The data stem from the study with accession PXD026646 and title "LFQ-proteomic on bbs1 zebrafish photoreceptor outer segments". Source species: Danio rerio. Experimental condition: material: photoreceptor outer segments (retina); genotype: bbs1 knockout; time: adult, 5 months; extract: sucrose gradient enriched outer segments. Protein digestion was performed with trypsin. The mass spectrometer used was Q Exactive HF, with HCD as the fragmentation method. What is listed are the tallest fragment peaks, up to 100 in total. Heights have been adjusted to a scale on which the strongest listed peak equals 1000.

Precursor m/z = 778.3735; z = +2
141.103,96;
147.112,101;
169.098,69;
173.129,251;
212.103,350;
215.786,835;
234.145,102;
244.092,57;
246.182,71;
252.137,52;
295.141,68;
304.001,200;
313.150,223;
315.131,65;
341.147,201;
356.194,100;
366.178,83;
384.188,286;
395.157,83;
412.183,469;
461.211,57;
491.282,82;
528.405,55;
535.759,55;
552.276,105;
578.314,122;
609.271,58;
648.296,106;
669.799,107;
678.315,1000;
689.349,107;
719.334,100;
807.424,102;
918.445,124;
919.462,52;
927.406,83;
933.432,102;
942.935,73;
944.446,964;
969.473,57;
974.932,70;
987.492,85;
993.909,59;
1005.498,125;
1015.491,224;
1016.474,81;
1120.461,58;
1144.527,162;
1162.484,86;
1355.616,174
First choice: TVPNEAPQANGNESK
Probability correct: 99%
Mods: none
Theoretical neutral mass: 1554.7274 Da
Matched intensity: 55%
Backbone bonds with an ion: 8 of 14
Species: Danio rerio
Observed mass: 1554.732 Da
Residues whose order the peaks leave open: T1-V2, P3-N4, P7-Q8, N10-E13
Peaks accounted for:
  141.10 internal AP-CO
  147.11 y1
  169.10 internal AP
  173.13 a2
  212.10 internal PN
  234.15 y2
  244.09 internal NE
  315.13 internal NEA
  341.15 internal PNE
  412.18 internal PNEA
  648.30 y6
  669.80 y13-NH3^2+
  678.32 y13^2+
  719.33 y7
  944.45 y9
  1015.49 y10
  1144.53 y11
  1355.62 y13